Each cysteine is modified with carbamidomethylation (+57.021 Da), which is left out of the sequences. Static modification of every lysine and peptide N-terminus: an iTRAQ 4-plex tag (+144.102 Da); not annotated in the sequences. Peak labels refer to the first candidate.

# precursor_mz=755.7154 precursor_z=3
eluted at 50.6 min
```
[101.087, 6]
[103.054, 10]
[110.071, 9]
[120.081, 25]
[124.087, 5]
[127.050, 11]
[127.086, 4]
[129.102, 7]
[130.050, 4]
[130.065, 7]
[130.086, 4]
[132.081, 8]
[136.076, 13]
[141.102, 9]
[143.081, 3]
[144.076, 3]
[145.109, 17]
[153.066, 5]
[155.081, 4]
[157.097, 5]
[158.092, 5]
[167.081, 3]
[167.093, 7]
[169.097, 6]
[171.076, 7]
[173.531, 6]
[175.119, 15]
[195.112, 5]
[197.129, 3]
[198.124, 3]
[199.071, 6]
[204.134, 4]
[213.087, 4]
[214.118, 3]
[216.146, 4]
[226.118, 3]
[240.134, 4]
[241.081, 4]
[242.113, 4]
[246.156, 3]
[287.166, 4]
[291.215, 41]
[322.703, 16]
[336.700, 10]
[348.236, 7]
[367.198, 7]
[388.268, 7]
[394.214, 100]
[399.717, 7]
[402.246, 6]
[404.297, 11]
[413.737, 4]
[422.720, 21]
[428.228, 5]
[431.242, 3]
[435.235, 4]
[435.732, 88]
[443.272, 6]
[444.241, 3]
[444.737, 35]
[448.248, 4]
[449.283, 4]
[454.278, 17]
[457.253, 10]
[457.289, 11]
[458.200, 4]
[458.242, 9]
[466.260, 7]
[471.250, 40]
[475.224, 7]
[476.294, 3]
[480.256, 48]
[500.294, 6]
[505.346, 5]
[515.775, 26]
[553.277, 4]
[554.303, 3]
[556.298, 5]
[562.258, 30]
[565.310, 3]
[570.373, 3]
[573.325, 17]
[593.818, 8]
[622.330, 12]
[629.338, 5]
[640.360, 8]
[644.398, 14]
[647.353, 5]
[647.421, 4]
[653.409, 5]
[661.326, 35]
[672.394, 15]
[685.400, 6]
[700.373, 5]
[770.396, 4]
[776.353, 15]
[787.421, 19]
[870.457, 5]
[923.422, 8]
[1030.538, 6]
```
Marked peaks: 394.21 is b7^2+, 435.73 is b8-H2O^2+, 480.26 is b9^2+, 471.25 is b9-H2O^2+, 444.74 is b8^2+, 661.33 is y6, 562.26 is y5, 515.78 is b10^2+, 120.08 is Imm-F, 787.42 is b7, 145.11 is whole tag, 573.33 is b5, 776.35 is y7, 175.12 is y1, 672.39 is b6, 644.40 is a6, 622.33 is b13^2+, 336.70 is b6^2+, 923.42 is y8, 593.82 is b12^2+, 475.22 is y4, 129.10 is internal GV-CO, 1030.54 is b10, 556.30 is b5-NH3, 870.46 is b8-H2O, 157.10 is internal GV, 158.09 is y1-NH3, 287.17 is b5^2+, 770.40 is b7-NH3, 458.20 is y4-NH3, 143.08 is internal AA, 565.31 is b11^2+, 214.12 is internal GGV
Top hit: RGTGGVDTAAVGGVFDVSNADR 0.99
Mass error: -1.0 ppm
Share of listed intensity explained: 58%
Cleavages seen: 15 of 21
Protein: Creatine kinase B-type (CKB, P12277)
Location: 320-341
Organism: Homo sapiens
Neutral mass: 2264.124 Da
Order not shown by the fragments: R1-G5, N19-D21

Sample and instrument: Sample from Homo sapiens. Conditions of this sample: material: brain vessel tissue; groups in itraq mix: control and three intracranial aneurysm subgroups (pooled). The proteins underwent trypsin digestion. Acquisition: HCD on LTQ Orbitrap.